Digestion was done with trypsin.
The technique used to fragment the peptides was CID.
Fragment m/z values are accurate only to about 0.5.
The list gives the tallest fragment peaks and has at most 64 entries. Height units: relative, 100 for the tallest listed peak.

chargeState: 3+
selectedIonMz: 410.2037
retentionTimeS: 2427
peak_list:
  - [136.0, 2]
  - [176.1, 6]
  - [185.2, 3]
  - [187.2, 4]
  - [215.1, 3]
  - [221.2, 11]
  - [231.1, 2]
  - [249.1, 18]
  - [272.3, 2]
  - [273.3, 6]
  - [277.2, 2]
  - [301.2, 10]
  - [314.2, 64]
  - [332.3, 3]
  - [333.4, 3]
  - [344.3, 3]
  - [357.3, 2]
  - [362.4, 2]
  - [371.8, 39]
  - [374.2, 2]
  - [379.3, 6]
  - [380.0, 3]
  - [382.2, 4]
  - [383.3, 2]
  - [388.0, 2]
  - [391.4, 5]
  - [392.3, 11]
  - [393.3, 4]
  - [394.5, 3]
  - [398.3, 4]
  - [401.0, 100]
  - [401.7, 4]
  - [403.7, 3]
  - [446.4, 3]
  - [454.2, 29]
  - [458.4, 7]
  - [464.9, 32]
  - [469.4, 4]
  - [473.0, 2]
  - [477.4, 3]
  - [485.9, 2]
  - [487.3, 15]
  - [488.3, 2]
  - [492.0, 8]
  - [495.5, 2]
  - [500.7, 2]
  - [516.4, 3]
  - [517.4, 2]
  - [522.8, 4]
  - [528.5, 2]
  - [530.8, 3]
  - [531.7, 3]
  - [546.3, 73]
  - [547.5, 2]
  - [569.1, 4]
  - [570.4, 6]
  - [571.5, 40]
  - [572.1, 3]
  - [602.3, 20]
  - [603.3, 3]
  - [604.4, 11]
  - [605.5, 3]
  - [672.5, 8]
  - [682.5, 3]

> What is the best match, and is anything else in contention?
1. HYADDYLR[Label:13C(6)15N(4)]R[Label:13C(6)15N(4)] | confident, 99%

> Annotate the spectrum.
185.2 is y1, 314.2 is y4^2, 371.8 is y5^2, 464.9 is y7^2, 546.3 is y8^2, 301.2 is b2, 487.3 is b4, 602.3 is b5, 136.0 is imm Y, 488.3 is b4 iso1, 603.3 is b5 iso1

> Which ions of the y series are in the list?
y1, y4, y5, y7 and y8.

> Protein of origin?
Uncharacterized protein (NWMN_2048, A0A0H3KI18), residues 135 to 143.